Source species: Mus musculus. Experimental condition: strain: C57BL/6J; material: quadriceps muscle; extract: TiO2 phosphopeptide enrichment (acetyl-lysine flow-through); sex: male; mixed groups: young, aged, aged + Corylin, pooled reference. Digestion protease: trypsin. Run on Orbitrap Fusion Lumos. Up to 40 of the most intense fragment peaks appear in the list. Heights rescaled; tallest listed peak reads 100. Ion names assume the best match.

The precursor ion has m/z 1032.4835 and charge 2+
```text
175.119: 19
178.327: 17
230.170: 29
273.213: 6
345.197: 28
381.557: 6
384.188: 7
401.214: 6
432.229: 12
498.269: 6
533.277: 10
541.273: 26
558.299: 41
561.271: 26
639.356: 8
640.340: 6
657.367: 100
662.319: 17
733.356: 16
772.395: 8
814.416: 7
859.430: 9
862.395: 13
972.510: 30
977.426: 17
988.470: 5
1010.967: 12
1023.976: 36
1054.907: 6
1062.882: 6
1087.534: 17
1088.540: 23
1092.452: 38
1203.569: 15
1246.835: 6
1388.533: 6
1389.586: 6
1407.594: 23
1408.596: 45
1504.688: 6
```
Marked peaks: 175.119: y1; 558.299: y5; 657.367: y6; 772.395: y7; 859.430: y8; 972.510: y9; 1087.534: y10; 345.197: b1; 432.229: b2; 561.271: b3; 662.319: b4; 733.356: b5; 862.395: b6; 977.426: b7; 1092.452: b8; 1407.594: b11; 541.273: y5-NH3; 639.356: y6-H2O; 640.340: y6-NH3; 1389.586: b11-H2O; 533.277: a3; 1023.976: prec-NH3²⁺; 384.188: PGTQ internal; 230.170: cleaved tag
Likeliest peptide: (+229.16)-DSETAEDDISDVPGTQR - 99%
Modified residues: a TMT 6/10/11-plex tag on the N-terminus
Elemental formula: C80[13C]4H135N22[15N]O37
Calculated monoisotopic mass: 2062.9494 Da
Mass error: +1.5 ppm
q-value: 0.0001
Source protein: Striated muscle-specific serine/threonine-protein kinase (Speg, Q62407)
Protein positions: 132-148
Precursor neutral mass: 2062.952 Da
Order taken from the database: P13-Q16